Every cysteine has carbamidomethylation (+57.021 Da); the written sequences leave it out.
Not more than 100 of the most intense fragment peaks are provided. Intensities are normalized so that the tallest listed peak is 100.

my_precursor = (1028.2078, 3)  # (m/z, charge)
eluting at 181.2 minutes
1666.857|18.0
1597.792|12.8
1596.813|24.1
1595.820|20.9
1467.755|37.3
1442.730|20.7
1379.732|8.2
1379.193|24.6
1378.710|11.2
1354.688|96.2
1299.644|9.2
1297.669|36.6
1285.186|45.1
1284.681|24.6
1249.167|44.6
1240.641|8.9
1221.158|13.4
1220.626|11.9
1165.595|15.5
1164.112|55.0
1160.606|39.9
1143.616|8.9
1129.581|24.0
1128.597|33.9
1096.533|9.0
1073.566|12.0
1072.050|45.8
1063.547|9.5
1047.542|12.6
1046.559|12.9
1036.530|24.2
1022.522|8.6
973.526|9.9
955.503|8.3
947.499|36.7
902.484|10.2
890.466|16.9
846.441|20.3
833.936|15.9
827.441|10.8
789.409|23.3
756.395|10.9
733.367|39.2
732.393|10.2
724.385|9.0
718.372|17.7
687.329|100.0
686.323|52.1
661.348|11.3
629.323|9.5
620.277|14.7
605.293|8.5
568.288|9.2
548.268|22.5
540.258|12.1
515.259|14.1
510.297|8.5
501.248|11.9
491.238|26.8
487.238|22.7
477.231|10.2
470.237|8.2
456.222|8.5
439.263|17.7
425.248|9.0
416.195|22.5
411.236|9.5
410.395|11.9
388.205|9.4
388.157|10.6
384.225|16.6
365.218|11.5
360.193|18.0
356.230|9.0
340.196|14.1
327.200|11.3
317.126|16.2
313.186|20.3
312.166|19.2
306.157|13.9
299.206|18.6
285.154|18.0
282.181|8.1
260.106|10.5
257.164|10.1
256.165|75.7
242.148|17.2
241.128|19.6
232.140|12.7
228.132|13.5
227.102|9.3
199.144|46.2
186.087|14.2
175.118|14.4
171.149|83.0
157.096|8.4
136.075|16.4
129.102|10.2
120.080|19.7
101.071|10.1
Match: VVGAGMAGLAIAYELAQIGHNVTILEMQGR, very high
Modified residues: none
Precursor mass error: -2.8 ppm
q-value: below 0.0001
Observed mass: 3081.602 Da
Order not shown by the fragments: G8-L9, Y13-E14
Assigned peaks:
mz,ion
175.118,y(1) +R
232.140,y(2) +G
360.193,y(3) +Q
491.238,y(4) +M
620.277,y(5) +E
733.367,y(6) +L
846.441,y(7) +I
947.499,y(8) +T
1046.559,y(9) +V
1160.606,y(10) +N
1297.669,y(11) +H
1354.688,y(12) +G
1467.755,y(13) +I
1595.820,y(14) +Q
1666.857,y(15) +A
833.936,y(15)^2+
890.466,y(16)^2+ +L
1036.530,y(18)^2+ +YE
1072.050,y(19)^2+ +A
1128.597,y(20)^2+ +I
1164.112,y(21)^2+ +A
1249.167,y(23)^2+ +GL
1284.681,y(24)^2+ +A
1378.710,y(26)^2+ +GM
1442.730,y(28)^2+ +GA
199.144,b(2) +VV
256.165,b(3) +G
327.200,b(4) +A
384.225,b(5) +G
515.259,b(6) +M
756.395,b(9) +AGL
827.441,b(10) +A
789.409,y(14)-H2O^2+
1063.547,y(19)-NH3^2+
1240.641,y(23)-NH3^2+
568.288,b(7)-H2O
171.149,a(2)
299.206,a(4)
356.230,a(5)
1022.522,precursor-NH3^3+
129.102,int VG-CO
157.096,int VG
186.087,int QG
228.132,int VGA
242.148,int QI
260.106,int MQ
285.154,int VGAG
313.186,int LAQ
317.126,int MQG
477.231,int IAYE
101.071,Q immonium
136.075,Y immonium
1285.186,y(24)^2+ isotope
1596.813,y(14) isotope

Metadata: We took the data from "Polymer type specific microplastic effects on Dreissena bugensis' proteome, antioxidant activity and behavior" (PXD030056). The origin of the sample is Dreissena rostriformis bugensis. Sample details: material: digestive gland. Enzyme: trypsin. The spectra were recorded on Q Exactive HF-X.